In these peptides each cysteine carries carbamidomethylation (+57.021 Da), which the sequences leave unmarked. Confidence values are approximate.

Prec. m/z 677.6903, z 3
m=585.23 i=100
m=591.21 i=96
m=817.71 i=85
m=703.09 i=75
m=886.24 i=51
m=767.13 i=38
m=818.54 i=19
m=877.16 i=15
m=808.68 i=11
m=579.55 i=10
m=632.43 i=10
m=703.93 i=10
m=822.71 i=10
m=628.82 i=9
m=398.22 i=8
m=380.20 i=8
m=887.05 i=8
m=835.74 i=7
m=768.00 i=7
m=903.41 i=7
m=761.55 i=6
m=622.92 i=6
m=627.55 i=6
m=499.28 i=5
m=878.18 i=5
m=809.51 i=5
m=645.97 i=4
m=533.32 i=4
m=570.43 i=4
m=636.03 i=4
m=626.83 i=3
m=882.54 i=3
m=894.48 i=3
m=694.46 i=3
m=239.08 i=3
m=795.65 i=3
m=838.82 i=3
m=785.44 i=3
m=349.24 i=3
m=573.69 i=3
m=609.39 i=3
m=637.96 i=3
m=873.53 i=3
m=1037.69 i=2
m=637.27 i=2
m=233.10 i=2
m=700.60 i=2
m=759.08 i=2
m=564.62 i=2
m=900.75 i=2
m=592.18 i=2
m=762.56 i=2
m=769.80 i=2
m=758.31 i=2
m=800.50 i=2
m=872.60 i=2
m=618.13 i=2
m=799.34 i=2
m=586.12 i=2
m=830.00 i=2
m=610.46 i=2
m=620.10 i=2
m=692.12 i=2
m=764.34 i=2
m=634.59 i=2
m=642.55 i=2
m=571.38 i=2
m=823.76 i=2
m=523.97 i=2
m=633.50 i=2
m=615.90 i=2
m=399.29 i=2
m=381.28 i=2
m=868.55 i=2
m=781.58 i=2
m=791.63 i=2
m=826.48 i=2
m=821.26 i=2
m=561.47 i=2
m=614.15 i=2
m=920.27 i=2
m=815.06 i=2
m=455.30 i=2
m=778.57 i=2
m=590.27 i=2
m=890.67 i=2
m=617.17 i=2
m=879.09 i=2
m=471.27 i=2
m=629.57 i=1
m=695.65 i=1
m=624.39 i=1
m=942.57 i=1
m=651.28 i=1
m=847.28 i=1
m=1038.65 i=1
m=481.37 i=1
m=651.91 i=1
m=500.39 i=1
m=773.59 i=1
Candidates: {"FIHTKPNRFEEVAWTR": 0.99}
Mods: none
Mass error: +0.2 ppm
Explained intensity: 58%
Cleavages seen: 10 of 15
Order taken from the database: P6-R8, F9-E10, W14-R16
Ion assignments:
| m/z | ion |
|---|---|
| 380.20 | b3-H2O |
| 381.28 | b3-H2O iso1 |
| 398.22 | b3 |
| 399.29 | b3 iso1 |
| 499.28 | b4 |
| 500.39 | b4 iso1 |
| 533.32 | y4 |
| 591.21 | y14^3+ |
| 609.39 | b5-H2O |
| 628.82 | y15^3+ |
| 632.43 | y5 |
| 633.50 | y5 iso1 |
| 636.03 | b10^2+ |
| 700.60 | b11^2+ |
| 703.09 | y11^2+ |
| 761.55 | y6 |
| 762.56 | y6 iso1 |
| 767.13 | y12^2+ |
| 785.44 | b13^2+ |
| 808.68 | y13-H2O^2+ |
| 817.71 | y13^2+ |
| 877.16 | y14-H2O^2+ |
| 886.24 | y14^2+ |
| 1037.69 | y8 |
| 1038.65 | y8 iso1 |

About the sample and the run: The study covers Mus musculus and Rattus norvegicus. Brain or neuron membrane fractions solubilized in CL-91, affinity-purified, run briefly on SDS-PAGE, lanes cut in two sections, in-gel trypsin digest; nanoLC C18, acetic acid/acetonitrile gradient, Orbitrap Elite (CID top10) or Q Exactive HF-X (HCD top25), positive mode. Conditions of this sample: material: brain membrane fraction; genotype: HA-NLGN1 knock-in; treatment: affinity purification with anti-HA-NLGN1; method: Orbitrap Elite, CID top10. Protease for the digest: trypsin. The fragment scans are low resolution (about ±0.5 m/z).